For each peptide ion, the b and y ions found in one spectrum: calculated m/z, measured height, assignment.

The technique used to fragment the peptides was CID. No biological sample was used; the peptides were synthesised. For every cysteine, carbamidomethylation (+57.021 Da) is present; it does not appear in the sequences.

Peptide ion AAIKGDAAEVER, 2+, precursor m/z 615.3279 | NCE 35
  175.119 [10] <y(1)>
  256.166 [31] <b(3)>
  304.162 [19] <y(2)>
  314.177 [3] <b(7)^2>
  384.261 [18] <b(4)>
  395.190 [5] <y(7)^2>
  403.230 [66] <y(3)>
  414.217 [11] <b(9)^2>
  441.282 [42] <b(5)>
  463.751 [7] <b(10)^2>
  487.749 [437] <y(9)^2>
  528.272 [6] <b(11)^2>
  532.273 [58] <y(4)>
  544.291 [298] <y(10)^2>
  556.309 [80] <b(6)>
  603.310 [108] <y(5)>
  627.346 [32] <b(7)>
  674.347 [171] <y(6)>
  698.383 [19] <b(8)>
  789.374 [115] <y(7)>
  827.426 [37] <b(9)>
  846.395 [1000] <y(8)>
  926.494 [25] <b(10)>
  974.490 [165] <y(9)>
  1055.537 [41] <b(11)>
  1087.574 [8] <y(10)>

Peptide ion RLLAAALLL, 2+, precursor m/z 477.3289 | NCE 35
  245.186 [85] <y(2)>
  263.179 [1] <b(5)^2>
  270.192 [1] <b(2)>
  298.698 [7] <b(6)^2>
  355.240 [218] <b(7)^2>
  358.270 [16] <y(3)>
  383.277 [4] <b(3)>
  411.782 [1000] <b(8)^2>
  429.307 [15] <y(4)>
  454.314 [15] <b(4)>
  500.344 [3] <y(5)>
  525.351 [20] <b(5)>
  571.381 [3] <y(6)>
  596.388 [52] <b(6)>
  684.465 [1] <y(7)>
  709.472 [412] <b(7)>
  797.549 [1] <y(8)>
  822.556 [104] <b(8)>

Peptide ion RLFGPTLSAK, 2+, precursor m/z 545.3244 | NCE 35
  218.150 [236] <y(2)>
  260.160 [8] <y(5)^2>
  270.192 [94] <b(2)>
  286.171 [17] <b(5)^2>
  305.182 [446] <y(3)>
  308.687 [2] <y(6)^2>
  336.695 [49] <b(6)^2>
  393.237 [42] <b(7)^2>
  410.732 [18] <y(8)^2>
  417.261 [187] <b(3)>
  418.266 [370] <y(4)>
  436.753 [141] <b(8)^2>
  467.274 [14] <y(9)^2>
  472.272 [37] <b(9)^2>
  474.282 [180] <b(4)>
  519.314 [34] <y(5)>
  571.335 [45] <b(5)>
  616.366 [62] <y(6)>
  672.383 [525] <b(6)>
  673.388 [273] <y(7)>
  785.467 [650] <b(7)>
  820.456 [142] <y(8)>
  872.499 [685] <b(8)>
  933.540 [147] <y(9)>
  943.536 [1000] <b(9)>

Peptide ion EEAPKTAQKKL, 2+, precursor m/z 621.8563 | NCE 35
  259.092 [138] <b(2)>
  260.197 [385] <y(2)>
  330.130 [34] <b(3)>
  388.292 [114] <y(3)>
  408.769 [119] <y(7)^2>
  427.182 [276] <b(4)>
  457.295 [537] <y(8)^2>
  492.814 [886] <y(9)^2>
  556.309 [1000] <b(10)^2>
  557.335 [646] <y(10)^2>
  587.388 [50] <y(5)>
  656.325 [21] <b(6)>
  688.435 [272] <y(6)>
  816.530 [48] <y(7)>
  855.421 [102] <b(8)>
  913.583 [493] <y(8)>
  983.516 [668] <b(9)>
  984.620 [536] <y(9)>

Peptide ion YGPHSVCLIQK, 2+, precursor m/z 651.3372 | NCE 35
  221.092 [11] <b(2)>
  275.171 [117] <y(2)>
  318.145 [14] <b(3)>
  321.156 [4] <b(6)^2>
  331.189 [4] <y(5)^2>
  380.723 [10] <y(6)^2>
  388.255 [118] <y(3)>
  401.171 [26] <b(7)^2>
  424.239 [13] <y(7)^2>
  455.204 [187] <b(4)>
  457.713 [97] <b(8)^2>
  492.768 [216] <y(8)^2>
  501.340 [82] <y(4)>
  514.255 [88] <b(9)^2>
  541.295 [1000] <y(9)^2>
  542.236 [181] <b(5)>
  569.805 [328] <y(10)^2>
  578.284 [81] <b(10)^2>
  641.304 [205] <b(6)>
  661.370 [225] <y(5)>
  760.439 [327] <y(6)>
  801.335 [154] <b(7)>
  847.471 [810] <y(7)>
  914.419 [316] <b(8)>
  984.530 [256] <y(8)>
  1027.503 [760] <b(9)>
  1081.582 [30] <y(9)>
  1138.604 [33] <y(10)>
  1155.562 [333] <b(10)>

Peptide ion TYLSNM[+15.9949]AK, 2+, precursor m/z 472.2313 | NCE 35
  147.113 [6] <y(1)>
  218.150 [8] <y(2)>
  240.118 [1] <y(4)^2>
  265.118 [409] <b(2)>
  340.176 [28] <y(6)^2>
  365.185 [9] <y(3)>
  378.202 [128] <b(3)>
  421.707 [35] <y(7)^2>
  465.234 [17] <b(4)>
  479.228 [31] <y(4)>
  566.260 [311] <y(5)>
  579.277 [2] <b(5)>
  679.344 [1000] <y(6)>
  726.313 [6] <b(6)>
  797.350 [11] <b(7)>
  842.408 [6] <y(7)>

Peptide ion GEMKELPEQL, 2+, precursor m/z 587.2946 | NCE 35
  187.071 [8] <b(2)>
  260.160 [45] <y(2)>
  288.128 [1] <b(5)^2>
  318.112 [7] <b(3)>
  389.203 [10] <y(3)>
  393.197 [5] <b(7)^2>
  428.742 [13] <y(7)^2>
  446.207 [13] <b(4)>
  457.718 [27] <b(8)^2>
  486.256 [921] <y(4)>
  494.263 [42] <y(8)^2>
  521.747 [319] <b(9)^2>
  558.784 [7] <y(9)^2>
  575.249 [32] <b(5)>
  599.340 [32] <y(5)>
  688.333 [1000] <b(6)>
  728.383 [17] <y(6)>
  785.386 [23] <b(7)>
  856.477 [42] <y(7)>
  914.429 [82] <b(8)>
  987.518 [21] <y(8)>
  1042.487 [26] <b(9)>

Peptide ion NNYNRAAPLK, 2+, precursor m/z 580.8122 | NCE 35
  229.093 [56] <b(2)>
  250.166 [28] <y(5)^2>
  260.197 [47] <y(2)>
  328.216 [4] <y(6)^2>
  357.250 [418] <y(3)>
  385.238 [108] <y(7)^2>
  392.156 [105] <b(3)>
  402.691 [21] <b(7)^2>
  428.287 [74] <y(4)>
  451.217 [132] <b(8)^2>
  499.324 [246] <y(5)>
  506.199 [58] <b(4)>
  507.759 [130] <b(9)^2>
  523.791 [307] <y(9)^2>
  655.425 [64] <y(6)>
  662.300 [36] <b(5)>
  733.338 [108] <b(6)>
  769.468 [1000] <y(7)>
  804.375 [838] <b(7)>
  901.427 [24] <b(8)>
  932.531 [102] <y(8)>
  1014.512 [672] <b(9)>
  1046.574 [12] <y(9)>

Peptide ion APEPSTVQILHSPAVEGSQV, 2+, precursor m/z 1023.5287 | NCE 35
  298.140 [22] <b(3)>
  333.177 [12] <y(3)>
  390.198 [35] <y(4)>
  395.193 [9] <b(4)>
  482.225 [24] <b(5)>
  519.241 [184] <y(5)>
  562.291 [8] <y(11)^2>
  583.272 [36] <b(6)>
  587.317 [19] <b(11)^2>
  618.309 [119] <y(6)>
  679.359 [38] <b(13)^2>
  682.341 [116] <b(7)>
  689.346 [27] <y(7)>
  714.878 [51] <b(14)^2>
  732.396 [8] <y(14)^2>
  764.412 [139] <b(15)^2>
  786.399 [536] <y(8)>
  810.399 [156] <b(8)>
  826.436 [13] <y(16)^2>
  828.933 [224] <b(16)^2>
  857.444 [173] <b(17)^2>
  873.431 [358] <y(9)>
  874.963 [550] <y(17)^2>
  900.960 [255] <b(18)^2>
  923.483 [209] <b(9)>
  939.484 [45] <y(18)^2>
  964.989 [1000] <b(19)^2>
  988.010 [84] <y(19)^2>
  1010.490 [249] <y(10)>
  1036.567 [101] <b(10)>
  1123.574 [363] <y(11)>
  1173.626 [545] <b(11)>
  1236.658 [169] <y(12)>
  1260.658 [640] <b(12)>
  1357.711 [43] <b(13)>
  1364.717 [179] <y(13)>
  1428.748 [222] <b(14)>
  1463.785 [100] <y(14)>
  1527.817 [586] <b(15)>
  1564.833 [48] <y(15)>
  1651.865 [23] <y(16)>
  1656.859 [157] <b(16)>
  1713.881 [30] <b(17)>
  1748.918 [110] <y(17)>
  1800.913 [58] <b(18)>
  1877.960 [22] <y(18)>

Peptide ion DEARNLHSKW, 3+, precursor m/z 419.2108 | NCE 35
  167.100 [1] <y(2)^2>
  205.097 [85] <y(1)>
  236.611 [6] <b(4)^2>
  245.077 [126] <b(2)>
  279.145 [166] <y(4)^2>
  293.633 [17] <b(5)^2>
  316.114 [13] <b(3)>
  333.192 [51] <y(2)>
  350.175 [34] <b(6)^2>
  392.709 [55] <y(6)^2>
  420.224 [7] <y(3)>
  462.220 [100] <b(8)^2>
  470.759 [78] <y(7)^2>
  472.215 [34] <b(4)>
  506.278 [1000] <y(8)^2>
  526.268 [305] <b(9)^2>
  557.283 [200] <y(4)>
  570.799 [27] <y(9)^2>
  586.258 [127] <b(5)>
  670.367 [7] <y(5)>
  699.342 [159] <b(6)>
  784.410 [3] <y(6)>
  836.401 [37] <b(7)>
  923.433 [15] <b(8)>
  940.511 [1] <y(7)>

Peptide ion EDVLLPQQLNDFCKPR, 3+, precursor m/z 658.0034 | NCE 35
  245.077 [6] <b(2)>
  272.172 [1] <y(2)>
  344.145 [11] <b(3)>
  354.187 [3] <y(5)^2>
  400.267 [1] <y(3)>
  457.229 [8] <b(4)>
  468.721 [18] <y(7)^2>
  525.263 [11] <y(8)^2>
  560.297 [1] <y(4)>
  570.313 [20] <b(5)>
  589.293 [5] <y(9)^2>
  667.366 [1] <b(6)>
  701.848 [1000] <y(11)^2>
  707.366 [2] <y(5)>
  758.390 [244] <y(12)^2>
  795.425 [1] <b(7)>
  814.932 [117] <y(13)^2>
  822.393 [1] <y(6)>
  864.467 [43] <y(14)^2>
  921.980 [1] <y(15)^2>
  923.483 [1] <b(8)>
  936.436 [1] <y(7)>
  1036.567 [1] <b(9)>
  1049.520 [1] <y(8)>
  1150.610 [1] <b(10)>
  1177.578 [1] <y(9)>
  1265.637 [1] <b(11)>

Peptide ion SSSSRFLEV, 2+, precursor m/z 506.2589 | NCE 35
  175.071 [49] <b(2)>
  247.129 [156] <y(2)>
  253.122 [1] <b(5)^2>
  262.103 [6] <b(3)>
  326.656 [3] <b(6)^2>
  332.195 [2] <y(5)^2>
  349.135 [4] <b(4)>
  360.213 [47] <y(3)>
  383.198 [36] <b(7)^2>
  419.227 [94] <y(7)^2>
  447.719 [1000] <b(8)^2>
  462.743 [26] <y(8)^2>
  652.305 [77] <b(6)>
  663.382 [25] <y(5)>
  750.414 [44] <y(6)>
  765.389 [651] <b(7)>
  837.446 [182] <y(7)>
  894.432 [358] <b(8)>
  924.479 [3] <y(8)>

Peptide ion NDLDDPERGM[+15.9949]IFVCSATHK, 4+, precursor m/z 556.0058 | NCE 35
  193.113 [4] <y(3)^2>
  230.077 [247] <b(2)>
  235.111 [20] <y(6)^3>
  268.134 [13] <y(7)^3>
  272.148 [19] <y(5)^2>
  284.172 [34] <y(2)>
  317.157 [17] <y(8)^3>
  343.161 [256] <b(3)>
  352.163 [79] <y(6)^2>
  354.852 [16] <y(9)^3>
  385.219 [38] <y(3)>
  401.697 [44] <y(7)^2>
  456.257 [72] <y(4)>
  458.188 [53] <b(4)>
  474.904 [221] <y(12)^3>
  475.232 [221] <y(8)^2>
  478.209 [63] <b(8)^2>
  517.918 [112] <y(13)^3>
  531.774 [131] <y(9)^2>
  543.289 [335] <y(5)>
  550.269 [300] <y(14)^3>
  573.215 [122] <b(5)>
  580.238 [36] <b(10)^2>
  588.612 [495] <y(15)^3>
  633.802 [144] <y(11)^2>
  636.780 [86] <b(11)^2>
  670.268 [106] <b(6)>
  692.303 [59] <b(18)^3>
  703.319 [1000] <y(6)>
  710.314 [65] <b(12)^2>
  759.848 [28] <b(13)^2>
  776.374 [32] <y(13)^2>
  799.310 [28] <b(7)>
  802.388 [66] <y(7)>
  824.900 [25] <y(14)^2>
  882.414 [33] <y(15)^2>
  883.380 [17] <b(15)^2>
  918.898 [4] <b(16)^2>
  939.927 [6] <y(16)^2>
  949.456 [17] <y(8)>
  955.412 [7] <b(8)>
  969.422 [8] <b(17)^2>
  1012.433 [4] <b(9)>
  1062.540 [2] <y(9)>
  1159.468 [3] <b(10)>
  1272.552 [4] <b(11)>

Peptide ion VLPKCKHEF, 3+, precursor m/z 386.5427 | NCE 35
  166.086 [7] <y(1)>
  213.160 [72] <b(2)>
  295.129 [4] <y(2)>
  299.673 [1] <b(5)^2>
  310.213 [1] <b(3)>
  363.720 [1] <b(6)^2>
  432.188 [14] <y(3)>
  432.250 [14] <b(7)^2>
  438.307 [1] <b(4)>
  473.234 [1000] <y(7)^2>
  496.771 [19] <b(8)^2>
  529.776 [33] <y(8)^2>
  560.283 [1] <y(4)>
  598.338 [1] <b(5)>
  720.313 [3] <y(5)>
  726.433 [1] <b(6)>
  848.408 [1] <y(6)>